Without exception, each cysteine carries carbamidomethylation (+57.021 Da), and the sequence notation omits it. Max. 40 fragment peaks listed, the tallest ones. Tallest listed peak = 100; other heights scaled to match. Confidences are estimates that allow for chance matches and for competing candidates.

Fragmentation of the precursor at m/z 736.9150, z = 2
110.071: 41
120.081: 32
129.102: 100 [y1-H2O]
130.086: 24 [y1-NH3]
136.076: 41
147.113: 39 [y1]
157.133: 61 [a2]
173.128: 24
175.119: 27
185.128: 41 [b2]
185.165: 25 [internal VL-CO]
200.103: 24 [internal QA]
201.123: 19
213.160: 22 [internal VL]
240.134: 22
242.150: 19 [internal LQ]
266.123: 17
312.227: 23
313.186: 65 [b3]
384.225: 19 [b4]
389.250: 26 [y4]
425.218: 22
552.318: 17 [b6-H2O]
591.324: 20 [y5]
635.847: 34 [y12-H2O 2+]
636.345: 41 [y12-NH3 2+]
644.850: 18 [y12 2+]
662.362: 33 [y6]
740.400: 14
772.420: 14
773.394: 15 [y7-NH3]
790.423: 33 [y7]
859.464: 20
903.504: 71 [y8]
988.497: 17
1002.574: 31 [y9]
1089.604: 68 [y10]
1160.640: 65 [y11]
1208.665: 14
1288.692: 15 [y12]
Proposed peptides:
1. ALQASVLQAW[+15.9949]GGKK (90%)
Modified residues: oxidation on W10
Mass error: +0.5 ppm
Bond coverage: 10 of 13
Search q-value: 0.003
Protein: Fructose-bisphosphate aldolase (100118253, A0A7M7Q3V4)
Location: 307-320
Precursor neutral mass: 1471.815 Da

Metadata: Sampled organism(s): Nasonia vitripennis. The peptides result from digestion with trypsin. Source instrument: Q Exactive HF.